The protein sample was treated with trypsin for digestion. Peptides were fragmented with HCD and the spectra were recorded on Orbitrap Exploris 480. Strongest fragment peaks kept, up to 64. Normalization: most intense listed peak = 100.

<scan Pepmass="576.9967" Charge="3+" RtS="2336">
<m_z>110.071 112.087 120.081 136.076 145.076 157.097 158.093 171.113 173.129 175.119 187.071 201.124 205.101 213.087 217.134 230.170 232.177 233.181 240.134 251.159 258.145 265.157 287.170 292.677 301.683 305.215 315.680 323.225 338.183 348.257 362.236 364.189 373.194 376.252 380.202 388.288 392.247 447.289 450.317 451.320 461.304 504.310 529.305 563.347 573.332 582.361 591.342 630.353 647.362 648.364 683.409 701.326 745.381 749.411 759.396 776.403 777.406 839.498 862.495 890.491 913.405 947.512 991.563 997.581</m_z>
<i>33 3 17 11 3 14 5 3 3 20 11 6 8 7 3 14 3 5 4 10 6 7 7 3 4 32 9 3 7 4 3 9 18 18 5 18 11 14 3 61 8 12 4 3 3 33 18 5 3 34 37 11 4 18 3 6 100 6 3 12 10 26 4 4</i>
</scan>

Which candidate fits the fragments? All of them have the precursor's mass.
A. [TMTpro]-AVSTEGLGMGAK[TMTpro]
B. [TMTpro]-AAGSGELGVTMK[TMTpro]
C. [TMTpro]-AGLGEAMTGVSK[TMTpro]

Selected: B, [TMTpro]-AAGSGELGVTMK[TMTpro]. Ion types: b and y; matched: 2 for A, 12 for B and 3 for C.

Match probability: 99%
Annotation:
157.097 int. GV
171.113 int. LG
173.129 int. VT-28
187.071 int. GE
201.124 int. VT
240.134 int. GVT-18
258.145 int. GVT
305.215 whole tag
348.257 a(1)
376.252 b(1)
447.289 b(2)
451.320 y(1)
504.310 b(3)
563.347 a(4)
573.332 b(4)-18
582.361 y(2)
591.342 b(4)
630.353 b(5)-18
648.364 b(5)
683.409 y(3)
749.411 a(6)
759.396 b(6)-18
777.406 b(6)
839.498 y(5)
862.495 a(7)
890.491 b(7)
947.512 b(8)